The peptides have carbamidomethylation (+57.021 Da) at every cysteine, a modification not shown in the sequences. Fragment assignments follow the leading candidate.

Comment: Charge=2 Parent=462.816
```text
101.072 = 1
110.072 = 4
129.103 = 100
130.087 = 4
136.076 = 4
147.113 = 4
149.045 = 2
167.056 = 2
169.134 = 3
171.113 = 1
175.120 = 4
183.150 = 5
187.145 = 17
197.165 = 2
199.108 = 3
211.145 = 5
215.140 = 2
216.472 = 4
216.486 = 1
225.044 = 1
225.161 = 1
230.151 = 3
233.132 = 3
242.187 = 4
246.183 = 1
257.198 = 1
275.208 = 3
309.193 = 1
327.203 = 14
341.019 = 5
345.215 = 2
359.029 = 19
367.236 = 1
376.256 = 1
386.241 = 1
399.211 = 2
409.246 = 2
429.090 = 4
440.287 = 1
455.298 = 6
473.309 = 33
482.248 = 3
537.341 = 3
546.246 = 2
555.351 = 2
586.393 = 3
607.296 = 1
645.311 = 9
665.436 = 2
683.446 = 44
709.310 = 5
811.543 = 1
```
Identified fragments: 147.113 [y1], 275.208 [y2], 376.256 [y3], 473.309 [y4], 586.393 [y5], 683.446 [y6], 811.543 [y7], 242.187 [b2], 129.103 [y1-H2O], 130.087 [y1-NH3], 257.198 [y2-H2O], 455.298 [y4-H2O], 665.436 [y6-H2O], 225.161 [b2-NH3], 309.193 [int PTK-H2O], 327.203 [int PTK], 409.246 [int PLPT], 440.287 [int LPTK], 537.341 [int PLPTK]
Possible identities:
1) IKPLPTKK 0.99
PTMs: none; Elemental formula: C44H81N11O10; Intensity explained: 65%; Protein: Lysine-specific histone demethylase 1A (KDM1A, O60341); Protein positions: 270-277; Observed mass: 923.617 Da

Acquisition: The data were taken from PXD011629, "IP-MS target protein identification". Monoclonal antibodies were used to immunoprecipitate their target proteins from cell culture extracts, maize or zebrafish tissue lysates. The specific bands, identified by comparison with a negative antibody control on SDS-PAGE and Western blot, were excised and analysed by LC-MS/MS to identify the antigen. Experimental condition: material: SDS-PAGE gel band of immunoprecipitate; treatment: immunoprecipitation with monoclonal antibody; extract: antibody pull-down, in-gel digest. The proteins underwent trypsin digestion. Fragmentation | HCD.